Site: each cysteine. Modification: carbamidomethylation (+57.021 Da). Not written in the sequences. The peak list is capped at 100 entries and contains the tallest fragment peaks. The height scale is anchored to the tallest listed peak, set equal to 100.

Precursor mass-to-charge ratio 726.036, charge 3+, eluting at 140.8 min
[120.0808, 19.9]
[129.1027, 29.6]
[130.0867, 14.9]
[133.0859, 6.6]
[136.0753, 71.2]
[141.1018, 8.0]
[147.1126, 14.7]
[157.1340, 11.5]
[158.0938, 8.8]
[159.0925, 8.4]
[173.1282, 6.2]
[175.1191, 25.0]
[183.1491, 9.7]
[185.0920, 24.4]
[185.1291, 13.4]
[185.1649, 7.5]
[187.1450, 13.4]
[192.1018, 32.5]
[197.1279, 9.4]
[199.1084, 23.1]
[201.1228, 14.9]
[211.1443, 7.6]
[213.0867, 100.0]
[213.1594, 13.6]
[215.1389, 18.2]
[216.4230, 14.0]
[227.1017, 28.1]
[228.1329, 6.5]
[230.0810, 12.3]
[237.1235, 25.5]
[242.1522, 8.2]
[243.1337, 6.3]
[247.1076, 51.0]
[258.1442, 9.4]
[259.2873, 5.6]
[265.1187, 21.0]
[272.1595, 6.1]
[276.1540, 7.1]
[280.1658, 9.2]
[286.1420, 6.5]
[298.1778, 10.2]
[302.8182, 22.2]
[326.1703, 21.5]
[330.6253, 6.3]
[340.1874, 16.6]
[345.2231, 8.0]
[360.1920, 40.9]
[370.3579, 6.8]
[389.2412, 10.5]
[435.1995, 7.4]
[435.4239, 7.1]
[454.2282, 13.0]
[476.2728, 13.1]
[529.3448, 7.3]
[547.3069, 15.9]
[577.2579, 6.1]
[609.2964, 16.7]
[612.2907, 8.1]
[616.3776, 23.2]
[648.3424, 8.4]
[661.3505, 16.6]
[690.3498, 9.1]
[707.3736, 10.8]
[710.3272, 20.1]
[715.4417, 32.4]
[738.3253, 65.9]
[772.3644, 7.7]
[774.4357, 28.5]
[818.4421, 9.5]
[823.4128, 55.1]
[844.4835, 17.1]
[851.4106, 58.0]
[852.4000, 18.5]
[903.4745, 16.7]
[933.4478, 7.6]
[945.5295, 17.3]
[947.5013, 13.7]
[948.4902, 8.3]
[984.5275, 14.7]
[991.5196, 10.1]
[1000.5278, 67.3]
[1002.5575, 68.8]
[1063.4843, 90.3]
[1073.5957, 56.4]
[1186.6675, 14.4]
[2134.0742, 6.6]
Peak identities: y1 +K (147.1126) | y2 +E (276.1540) | y3 +L (389.2412) | y4 +S (476.2728) | y5 +A (547.3069) | y6 +N (661.3505) | y7 +L (774.4357) | y8 +E (903.4745) | y9 +P (1000.5278) | b3 +YRD (435.1995) | b6 +MTA (738.3253) | b7 +L (851.4106) | b9 +PD (1063.4843) | y1-H2O (129.1027) | y1-NH3 (130.0867) | y2-H2O (258.1442) | a6 (710.3272) | a7 (823.4128) | internal ASL (272.1595) | internal LPD (326.1703) | internal LPE (340.1874) | internal PELN (454.2282) | imm Y (136.0753)
Likeliest peptide: YRDMTALPDLPELNASLEK
Assignment confidence: confident
Runners-up: none
Mods: none | Intensity explained: 38% | Backbone bonds with an ion: 13 of 18 | Source protein: Exported amino acid deaminase (PMI2149, B4F1F9) | Protein positions: 372-390 | Stretches of unproven order: Y1-D3, M4-A6, P8-D9
Apparently also in the isolation window: YTLAGTEVSALLGR, charge 2, m/z 725.90; its peaks: y1 (175.1191) | b2 (265.1187) | y3 (345.2231) | y5 (529.3448) | y6 (616.3776) | y7 (715.4417) | y8 (844.4835) | y9 (945.5295) | y10 (1002.5575) | y11 (1073.5957)

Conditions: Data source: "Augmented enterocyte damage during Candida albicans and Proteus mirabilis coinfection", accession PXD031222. Species listed for the study: Candida albicans and Proteus mirabilis HI4320. Conditions of this sample: strain: HI4320; medium: KBM cell culture medium; treatment: none (unconditioned medium); time: 5 h. Digestion of the proteins employed trypsin. Spectra were acquired on Q Exactive HF.